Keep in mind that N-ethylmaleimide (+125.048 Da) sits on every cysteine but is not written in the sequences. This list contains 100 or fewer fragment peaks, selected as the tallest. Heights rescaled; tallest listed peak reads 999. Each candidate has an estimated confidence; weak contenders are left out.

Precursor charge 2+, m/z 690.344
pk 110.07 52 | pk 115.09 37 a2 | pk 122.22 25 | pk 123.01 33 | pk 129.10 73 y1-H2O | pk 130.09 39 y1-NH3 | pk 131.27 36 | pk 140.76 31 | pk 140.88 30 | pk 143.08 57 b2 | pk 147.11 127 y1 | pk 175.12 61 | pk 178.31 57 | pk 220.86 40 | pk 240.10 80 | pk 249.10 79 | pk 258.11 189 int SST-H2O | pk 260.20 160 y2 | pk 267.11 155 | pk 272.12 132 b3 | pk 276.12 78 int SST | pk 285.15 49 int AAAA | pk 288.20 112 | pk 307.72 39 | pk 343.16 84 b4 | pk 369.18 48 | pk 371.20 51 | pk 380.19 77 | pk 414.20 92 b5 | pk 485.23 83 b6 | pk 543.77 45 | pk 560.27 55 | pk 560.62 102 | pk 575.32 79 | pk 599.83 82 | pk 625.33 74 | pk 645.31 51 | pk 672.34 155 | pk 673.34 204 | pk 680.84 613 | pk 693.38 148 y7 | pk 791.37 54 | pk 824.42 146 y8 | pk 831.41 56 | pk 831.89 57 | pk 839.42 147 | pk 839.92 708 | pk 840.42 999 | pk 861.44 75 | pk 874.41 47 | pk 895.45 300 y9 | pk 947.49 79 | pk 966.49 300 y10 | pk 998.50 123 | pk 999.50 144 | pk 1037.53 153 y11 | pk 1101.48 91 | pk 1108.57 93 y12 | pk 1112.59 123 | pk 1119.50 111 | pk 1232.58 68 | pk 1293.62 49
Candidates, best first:
1. AAEAAAAMGSSTTIK [confident, 99%]
Chemical formula: C56H98N16O22S
Intensity explained: 30%
Cleavages seen: 9 of 14
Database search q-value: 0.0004
Protein match: BY PROTMAP: gi|647400084|emb|CDR45189.1| RHTO0S10e06480g1_1 [Rhodosporidium toruloides] (FGENESH: predicted gene_6.136, A0A0K3CEK7)
Residues: 733-747
Neutral mass: 1378.673 Da

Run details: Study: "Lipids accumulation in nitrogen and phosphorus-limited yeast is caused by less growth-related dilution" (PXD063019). The study covers Yarrowia lipolytica and Rhodotorula toruloides. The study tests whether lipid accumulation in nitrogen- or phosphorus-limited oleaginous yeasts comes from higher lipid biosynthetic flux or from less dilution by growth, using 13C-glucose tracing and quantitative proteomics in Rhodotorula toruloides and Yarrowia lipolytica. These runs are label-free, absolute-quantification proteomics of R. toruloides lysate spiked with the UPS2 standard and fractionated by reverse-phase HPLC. Sample conditions: strain: IFO0880; material: cells; method: label-free data-dependent acquisition, Orbitrap Fusion Lumos. Enzyme used for proteolysis: trypsin. Fragmentation method: HCD.